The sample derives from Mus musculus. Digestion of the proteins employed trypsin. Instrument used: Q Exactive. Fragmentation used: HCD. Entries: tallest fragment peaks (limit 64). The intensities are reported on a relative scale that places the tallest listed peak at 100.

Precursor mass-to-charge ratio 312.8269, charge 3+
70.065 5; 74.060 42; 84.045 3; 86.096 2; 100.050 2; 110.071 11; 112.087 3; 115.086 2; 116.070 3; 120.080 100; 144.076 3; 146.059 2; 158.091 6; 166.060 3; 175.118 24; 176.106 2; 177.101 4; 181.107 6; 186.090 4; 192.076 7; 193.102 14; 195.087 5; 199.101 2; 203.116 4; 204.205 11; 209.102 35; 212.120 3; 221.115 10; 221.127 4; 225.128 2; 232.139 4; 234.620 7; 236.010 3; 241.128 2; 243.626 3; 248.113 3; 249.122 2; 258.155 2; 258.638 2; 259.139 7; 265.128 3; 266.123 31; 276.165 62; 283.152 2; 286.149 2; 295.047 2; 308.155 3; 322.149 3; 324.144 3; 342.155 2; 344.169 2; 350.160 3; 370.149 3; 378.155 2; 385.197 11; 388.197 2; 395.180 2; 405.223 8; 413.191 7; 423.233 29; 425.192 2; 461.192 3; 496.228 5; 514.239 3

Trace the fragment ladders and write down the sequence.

Since the precursor at m/z 312.8269 has charge 3+, its neutral mass is 935.459 Da.

Starting from water plus a proton (19.018), the y series reads from the C-terminus:
y1 175.118: +156.100 = R
y2 276.165: +101.047 = T
y3 423.233: +147.068 = F
Interval from the last y ion to the full peptide (MH+): 513.23 = residues left unassigned

Take a proton (1.007) as the start and read the b series from the N-terminus:
b2 209.102: +208.095 = tentatively A + H, order unknown
b3 266.123: +57.021 = G
b4 413.191: +147.068 = F
b5 514.239: +101.048 = T
Last b ion to MH+ minus water: 404.22 = residues left unassigned

Result: [gap 208.095]GFTFTR, incomplete where a mass is shown.

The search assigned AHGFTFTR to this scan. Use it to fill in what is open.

208.095 Da is AH, whose residues add up to 208.096.
Whole peptide: calculated 935.461 Da, measured 935.459.

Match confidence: high
Fragment annotation: 74.06 T immonium, 110.07 H immonium, 112.09 R-NH3 immonium, 120.08 F immonium, 158.09 y(1)-NH3, 175.12 y(1), 181.11 a(2), 195.09 int. HG, 203.12 y(3)-H2O^2+, 209.10 b(2), 212.12 y(3)^2+, 221.13 int. FT-CO, 248.11 b(3)-H2O, 249.12 int. FT, 258.16 y(2)-H2O, 259.14 y(2)-NH3, 266.12 b(3), 276.17 y(2), 322.15 b(6)-H2O^2+, 342.16 int. HGF, 385.20 a(4), 395.18 b(4)-H2O, 405.22 y(3)-H2O, 413.19 b(4), 423.23 y(3), 496.23 b(5)-H2O, 514.24 b(5)